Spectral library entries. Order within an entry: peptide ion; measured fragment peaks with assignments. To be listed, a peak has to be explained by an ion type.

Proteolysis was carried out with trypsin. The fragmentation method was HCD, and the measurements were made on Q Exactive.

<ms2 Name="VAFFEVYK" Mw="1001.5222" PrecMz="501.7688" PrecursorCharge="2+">
<x>102.055 120.081 129.102 130.087 136.076 143.118 147.113 171.113 267.150 277.118 292.164 295.145 310.176 376.186 409.245 424.188 495.225 523.254 538.288 685.357 832.420 903.464</x>
<I>27 99 22 14 100 77 24 39 18 24 6 17 41 16 21 51 16 10 20 39 57 36</I>
<label>"immonium E" "immonium F" "y1-H2O" "y1-NH3" "immonium Y" "a2" "y1" "b2" "FF-CO internal" "FE internal" "y2-H2O" "FF internal" "y2" "FEV internal" "y3" "FFE internal" "AFFE internal" "FFEV internal" "y4" "y5" "y6" "y7"</label>
</ms2>
Chance of being right: 0.99

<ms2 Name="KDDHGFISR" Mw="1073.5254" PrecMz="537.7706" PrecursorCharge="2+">
<x>110.071 175.119 225.098 245.122 253.092 341.148 358.694 359.157 375.235 416.210 473.722 496.216 522.305 528.766 529.257 579.326 716.387 946.435</x>
<I>23 25 8 11 11 10 27 14 9 20 22 12 18 29 28 100 69 61</I>
<label>"immonium H" "y1" "DH-CO internal" "y2-NH3" "DH internal" "b3-H2O" "y6(2+)" "b3" "y3" "y7(2+)" "y8(2+)" "b4" "y4" "prec-H2O(2+)" "prec-NH3(2+)" "y5" "y6" "y8"</label>
</ms2>
Chance of being right: 0.99

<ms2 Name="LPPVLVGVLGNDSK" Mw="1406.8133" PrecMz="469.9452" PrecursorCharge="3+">
<x>129.102 147.113 157.097 169.133 172.071 183.149 197.129 211.144 216.134 234.145 270.182 287.098 294.182 308.197 310.214 317.163 331.159 349.171 374.132 379.270 400.182 407.266 463.213 466.303 492.357 502.226 503.211 506.335 520.235 520.348 563.354 615.311 619.417 633.320 648.446 676.439 732.384 747.511 775.508 789.407 1001.553</x>
<I>23 10 5 10 4 10 11 12 6 35 4 5 23 4 13 7 4 13 4 11 9 45 11 5 8 5 5 16 100 29 18 3 5 68 16 32 5 4 18 18 3</I>
<label>"y1-H2O" "y1" "VG internal" "PV-CO internal" "GN internal" "a2" "PV internal" "b2" "y2-H2O" "y2" "LVG internal" "GND internal" "PPV internal" "b3" "PVL internal" "y6(2+)" "y3-H2O" "y3" "GNDS internal" "a4" "LGND internal" "b4" "y4" "PVLVG internal" "a5" "y5-H2O" "y5-NH3" "PPVLV internal" "y5" "b5" "PPVLVG internal" "y6-H2O" "b6" "y6" "a7" "b7" "y7" "a8" "b8" "y8" "y10"</label>
</ms2>
Chance of being right: 0.99

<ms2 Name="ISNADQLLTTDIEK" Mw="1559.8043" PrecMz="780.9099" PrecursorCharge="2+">
<x>129.103 147.113 158.093 173.129 186.088 201.124 202.082 244.094 258.145 273.120 276.156 297.157 301.115 315.167 386.206 388.146 389.241 504.264 605.311 629.291 706.365 725.355 819.447 932.524 1043.562 1060.583 1175.610 1246.658 1360.686 1447.746</x>
<I>16 23 28 26 20 38 24 15 14 23 22 12 18 19 17 20 16 24 47 25 90 16 100 66 33 30 69 24 19 16</I>
<label>"y1-H2O" "y1" "NA-CO internal" "a2" "NA internal" "b2" "SN internal" "DQ internal" "y2-H2O" "SNA internal" "y2" "b3-H2O" "NAD internal" "b3" "b4" "SNAD internal" "y3" "y4" "y5" "b6" "y6" "b7-NH3" "y7" "y8" "y9-NH3" "y9" "y10" "y11" "y12" "y13"</label>
</ms2>
Chance of being right: 0.99

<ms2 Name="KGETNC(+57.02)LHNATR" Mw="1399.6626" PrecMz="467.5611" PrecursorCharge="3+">
<x>110.072 133.043 159.077 175.119 187.072 259.141 299.657 347.203 461.246 461.886 543.759 598.304 628.277 636.790 711.385 871.412 985.469</x>
<I>72 21 23 39 14 14 23 21 89 45 29 100 16 51 34 28 20</I>
<label>"immonium H" "immonium C(cam)" "GE-CO internal" "y1" "GE internal" "y2-NH3" "y5(2+)" "y3" "y4" "prec-NH3(3+)" "y9(2+)" "y5" "y11-NH3(2+)" "y11(2+)" "y6" "y7" "y8"</label>
</ms2>
Chance of being right: 0.99